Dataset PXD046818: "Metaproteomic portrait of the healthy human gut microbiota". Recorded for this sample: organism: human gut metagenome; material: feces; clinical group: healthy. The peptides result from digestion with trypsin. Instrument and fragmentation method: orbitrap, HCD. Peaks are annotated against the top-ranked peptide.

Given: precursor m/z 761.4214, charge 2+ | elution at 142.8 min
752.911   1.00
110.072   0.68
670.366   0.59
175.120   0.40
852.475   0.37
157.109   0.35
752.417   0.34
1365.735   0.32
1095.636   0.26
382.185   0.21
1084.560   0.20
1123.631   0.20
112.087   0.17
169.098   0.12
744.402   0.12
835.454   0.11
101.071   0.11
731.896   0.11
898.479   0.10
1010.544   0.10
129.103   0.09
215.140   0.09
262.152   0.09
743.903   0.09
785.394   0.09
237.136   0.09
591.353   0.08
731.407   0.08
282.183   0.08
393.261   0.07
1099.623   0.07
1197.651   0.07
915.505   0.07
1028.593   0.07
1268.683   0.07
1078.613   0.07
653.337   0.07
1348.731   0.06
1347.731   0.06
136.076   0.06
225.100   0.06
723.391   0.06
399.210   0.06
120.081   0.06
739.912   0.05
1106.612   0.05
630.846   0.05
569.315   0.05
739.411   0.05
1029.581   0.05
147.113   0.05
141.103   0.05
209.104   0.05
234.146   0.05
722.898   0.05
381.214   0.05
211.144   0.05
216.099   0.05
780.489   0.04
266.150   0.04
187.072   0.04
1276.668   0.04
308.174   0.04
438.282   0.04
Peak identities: y1+ +R at 175.12, y2+ +S at 262.15, y3+ +H at 399.21, y5+ +GI at 569.32, y6+ +T at 670.37, y7+ +D at 785.39, y8+ +I at 898.48, y9+ +W at 1084.56, y10+ +I at 1197.65, y11+ +A at 1268.68, y12+ +P at 1365.74, b4+ at 438.28, b7+ +WID at 852.48, b9+ +TG at 1010.54, b10+ +I at 1123.63, b11++ +H at 630.85, b12+ +S at 1347.73, y1-H2O+ at 157.11, y3-NH3+ at 382.19, y6-NH3+ at 653.34, b2-NH3+ at 237.14, b3-NH3+ at 308.17, b7-NH3+ at 835.45, b10-NH3+ at 1106.61, a10+ at 1095.64, prec-H2O++ at 752.42, prec-NH3++ at 752.91, internal PA-CO at 141.10, internal PA at 169.10, internal HS at 225.10, internal PAI at 282.18, imm. H at 110.07, imm. R-NH3 at 112.09, b12+ 13C at 1348.73
Top candidate: RPAIWIDTGIHSR
Confidence in the match: 99%
Competing matches: -
Error: +4.6 ppm
Backbone bonds with an ion: 12 of 12
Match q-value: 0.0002
Neutral mass: 1520.828 Da
Residues whose order the peaks leave open: none